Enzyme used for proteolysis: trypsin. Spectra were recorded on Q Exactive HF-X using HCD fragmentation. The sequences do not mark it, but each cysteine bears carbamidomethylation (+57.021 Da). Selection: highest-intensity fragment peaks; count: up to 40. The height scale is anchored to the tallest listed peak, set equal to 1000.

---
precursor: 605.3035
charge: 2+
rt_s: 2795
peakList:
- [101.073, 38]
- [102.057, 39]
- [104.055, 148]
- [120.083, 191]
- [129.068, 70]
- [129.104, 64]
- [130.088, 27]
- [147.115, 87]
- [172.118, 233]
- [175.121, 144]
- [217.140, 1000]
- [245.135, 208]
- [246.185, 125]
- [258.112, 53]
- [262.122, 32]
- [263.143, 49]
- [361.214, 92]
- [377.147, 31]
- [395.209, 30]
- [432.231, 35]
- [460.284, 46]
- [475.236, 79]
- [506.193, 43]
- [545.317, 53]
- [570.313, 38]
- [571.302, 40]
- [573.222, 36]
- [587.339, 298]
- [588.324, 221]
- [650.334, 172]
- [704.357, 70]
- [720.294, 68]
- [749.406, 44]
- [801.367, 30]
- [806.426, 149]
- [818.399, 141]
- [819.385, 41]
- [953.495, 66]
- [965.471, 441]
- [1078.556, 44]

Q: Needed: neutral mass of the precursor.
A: 1208.592 Da, where the mass equals 2 times (m/z − 1.00728).

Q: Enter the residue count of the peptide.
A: The peptide is 10 residues long.

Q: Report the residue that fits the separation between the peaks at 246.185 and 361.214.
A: For a gap of 115.029, the match is aspartate (D), with residue mass 115.027.

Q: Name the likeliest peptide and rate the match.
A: MIFNDEVDVK (99%)

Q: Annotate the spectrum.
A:
y1: 147.115
y2: 246.185
y3: 361.214
y4: 460.284
y6: 704.357
y7: 818.399
y8: 965.471
y9: 1078.556
b2: 245.135
y1-18: 129.104
y1-17: 130.088
y7-17: 801.367
a2: 217.140
internal FN: 262.122
internal FNDE: 506.193
imm. E: 102.057
imm. M: 104.055
imm. F: 120.083
Looks chimeric with: GAEFGVGFEAAR, charge 2, m/z 605.81; its peaks: b2 129.068, y1 175.121, b3 258.112, y6 650.334, y7 749.406, y8 806.426, y9 953.495